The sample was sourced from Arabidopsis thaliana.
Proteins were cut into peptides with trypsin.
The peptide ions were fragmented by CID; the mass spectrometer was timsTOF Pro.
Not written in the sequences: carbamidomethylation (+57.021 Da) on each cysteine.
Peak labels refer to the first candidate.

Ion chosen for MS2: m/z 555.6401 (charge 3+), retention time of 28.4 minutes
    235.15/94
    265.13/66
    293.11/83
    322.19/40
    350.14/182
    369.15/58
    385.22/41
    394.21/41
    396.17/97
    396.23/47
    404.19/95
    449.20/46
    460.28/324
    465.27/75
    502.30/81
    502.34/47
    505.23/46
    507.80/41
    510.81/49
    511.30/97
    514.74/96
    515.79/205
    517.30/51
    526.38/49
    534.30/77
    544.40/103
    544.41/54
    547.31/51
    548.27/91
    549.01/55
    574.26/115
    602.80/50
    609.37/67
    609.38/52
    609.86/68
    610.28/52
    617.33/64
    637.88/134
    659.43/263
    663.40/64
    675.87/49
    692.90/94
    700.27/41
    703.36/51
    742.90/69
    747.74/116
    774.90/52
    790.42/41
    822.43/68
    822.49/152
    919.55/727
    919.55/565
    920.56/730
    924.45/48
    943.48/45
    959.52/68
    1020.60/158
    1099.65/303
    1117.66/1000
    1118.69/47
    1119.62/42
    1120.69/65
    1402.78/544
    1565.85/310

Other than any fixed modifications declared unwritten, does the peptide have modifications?
No, nothing to report.

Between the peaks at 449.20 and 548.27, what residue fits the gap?
The spacing of 99.07 matches valine (V), whose residue mass is 99.07.

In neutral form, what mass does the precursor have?
A neutral mass of 1663.898 Da follows from (m/z − 1.00728) × 3.

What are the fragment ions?
y4 544.40, y5 659.43, y6 822.49, y7 919.55, y7^2 460.28, y8 1020.60, y9 1117.66, y12 1402.78, y13 1565.85, b4 449.20, b5 548.27, y9-H2O 1099.65, y12-H2O^2 692.90, y13-NH3^2 774.90, a2 235.15, internal-YE 293.11, internal-YEG 350.14, internal-PTPYD 574.26, y7 M+1 920.56

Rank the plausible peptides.
VYEGVPTPYDKIKR - 0.99

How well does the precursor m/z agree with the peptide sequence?
Expected m/z 555.6384; deviation +3.1 ppm.

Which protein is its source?
Large ribosomal subunit protein uL13w (RPL13AD, Q9FKC0), residues 109 to 122; it is shared, with other genes numbering 1.

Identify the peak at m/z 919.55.
m/z 919.55 is y7: the last 7 residues (PYDKIKR), charge 1+.